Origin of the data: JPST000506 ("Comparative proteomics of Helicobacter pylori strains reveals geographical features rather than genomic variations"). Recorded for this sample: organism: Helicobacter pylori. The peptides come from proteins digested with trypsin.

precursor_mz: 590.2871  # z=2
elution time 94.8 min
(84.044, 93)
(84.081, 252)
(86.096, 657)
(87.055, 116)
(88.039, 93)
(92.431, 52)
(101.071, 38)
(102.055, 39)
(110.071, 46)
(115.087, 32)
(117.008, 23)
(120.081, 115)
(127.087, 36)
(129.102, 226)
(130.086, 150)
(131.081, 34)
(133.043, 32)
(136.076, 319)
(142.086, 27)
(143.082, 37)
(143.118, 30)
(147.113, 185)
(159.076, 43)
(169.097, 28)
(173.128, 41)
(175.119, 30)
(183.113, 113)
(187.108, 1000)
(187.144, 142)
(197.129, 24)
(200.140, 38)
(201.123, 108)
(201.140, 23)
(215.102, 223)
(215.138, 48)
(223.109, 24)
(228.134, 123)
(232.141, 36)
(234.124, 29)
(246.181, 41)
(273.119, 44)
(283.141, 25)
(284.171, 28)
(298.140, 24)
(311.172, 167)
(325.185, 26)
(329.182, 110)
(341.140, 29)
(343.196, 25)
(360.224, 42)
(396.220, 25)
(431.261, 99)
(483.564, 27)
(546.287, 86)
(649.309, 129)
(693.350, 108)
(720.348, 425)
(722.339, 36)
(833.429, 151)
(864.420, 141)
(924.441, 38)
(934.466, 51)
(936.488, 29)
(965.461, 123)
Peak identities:
- 147.113: y1 +K
- 246.181: y2 +V
- 360.224: y3 +N
- 431.261: y4 +A
- 546.287: y5 +N(+0.98)
- 693.350: y6 +F
- 864.420: y8 +GN
- 965.461: y9 +T
- 215.102: b2 +DV
- 129.102: y1-H2O
- 130.086: y1-NH3
- 343.196: y3-NH3
- 298.140: b3-H2O
- 88.039: a1
- 187.108: a2
- 273.119: int(TGN)
- 84.081: immonium K-NH3
- 87.055: immonium N
- 120.081: immonium F
Leading candidate: DVTGNFN(+0.98)ANVK, 99%
Mods: deamidation on N7
Elemental formula: C50H78N14O19
Error: +2.4 ppm
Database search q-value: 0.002
Protein's organism: Helicobacter pylori
Order not shown by the fragments: D1-V2, G4-N5